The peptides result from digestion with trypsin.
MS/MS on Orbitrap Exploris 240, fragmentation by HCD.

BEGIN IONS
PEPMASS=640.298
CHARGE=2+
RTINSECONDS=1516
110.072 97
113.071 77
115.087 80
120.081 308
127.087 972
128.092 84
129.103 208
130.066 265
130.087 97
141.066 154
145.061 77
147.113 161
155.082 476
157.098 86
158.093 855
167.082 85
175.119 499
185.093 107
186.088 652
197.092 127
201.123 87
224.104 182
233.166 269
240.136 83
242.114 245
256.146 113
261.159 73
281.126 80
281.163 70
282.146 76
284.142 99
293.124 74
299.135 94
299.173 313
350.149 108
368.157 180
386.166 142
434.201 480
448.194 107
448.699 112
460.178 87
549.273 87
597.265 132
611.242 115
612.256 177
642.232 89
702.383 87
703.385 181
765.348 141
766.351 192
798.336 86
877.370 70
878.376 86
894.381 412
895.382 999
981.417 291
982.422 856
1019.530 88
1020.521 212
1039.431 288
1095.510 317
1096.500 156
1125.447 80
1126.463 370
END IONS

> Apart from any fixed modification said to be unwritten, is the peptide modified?
No, nothing to report.

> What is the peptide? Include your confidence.
NALSESEGDMVK 99%

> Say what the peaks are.
129.103: y1-H2O+
130.087: y1-NH3+
147.113: y1+
158.093: a2+
186.088: b2+
281.163: b3-H2O+
282.146: b3-NH3+
299.173: b3+
549.273: y5+
765.348: y7+
877.370: y8-NH3+
894.381: y8+
981.417: y9+

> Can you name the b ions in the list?
b2 and b3.

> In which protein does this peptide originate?
Polyprotein of EF-Ts, chloroplastic (PETs, Q9SZD6), residues 540 to 551 (other genes whose proteins hold it: 1).

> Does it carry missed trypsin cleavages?
Missed sites: 0.

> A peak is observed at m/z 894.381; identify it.
m/z 894.381 is identified as y8+, representing the last 8 residues (ESEGDMVK), charge 1+.